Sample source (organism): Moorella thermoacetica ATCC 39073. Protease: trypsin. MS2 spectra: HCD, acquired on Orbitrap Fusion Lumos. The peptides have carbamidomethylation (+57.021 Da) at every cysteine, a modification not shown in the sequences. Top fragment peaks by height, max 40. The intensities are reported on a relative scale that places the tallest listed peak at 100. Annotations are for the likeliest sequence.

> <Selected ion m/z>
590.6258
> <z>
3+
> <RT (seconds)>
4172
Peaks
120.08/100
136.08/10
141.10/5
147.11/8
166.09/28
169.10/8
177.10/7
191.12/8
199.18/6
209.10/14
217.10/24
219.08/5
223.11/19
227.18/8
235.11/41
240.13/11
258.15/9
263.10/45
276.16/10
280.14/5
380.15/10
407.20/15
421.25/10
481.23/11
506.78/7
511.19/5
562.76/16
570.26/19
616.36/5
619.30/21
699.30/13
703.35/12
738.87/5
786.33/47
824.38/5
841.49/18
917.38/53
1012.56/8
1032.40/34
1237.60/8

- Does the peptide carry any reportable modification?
  Negative.

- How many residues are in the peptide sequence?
  It contains 18 residues.

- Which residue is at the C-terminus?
  That is phenylalanine (F).

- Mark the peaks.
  {"120.08": "Imm-F", "136.08": "Imm-Y", "166.09": "y1", "209.10": "b2", "223.11": "y2", "240.13": "internal PAA", "280.14": "b3", "481.23": "b10^2", "562.76": "b11^2", "619.30": "b12^2", "703.35": "b14^2", "738.87": "b15^2", "824.38": "b9", "1237.60": "b12"}

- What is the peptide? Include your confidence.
  AHASTEGVAHYLPAAAGF [99%]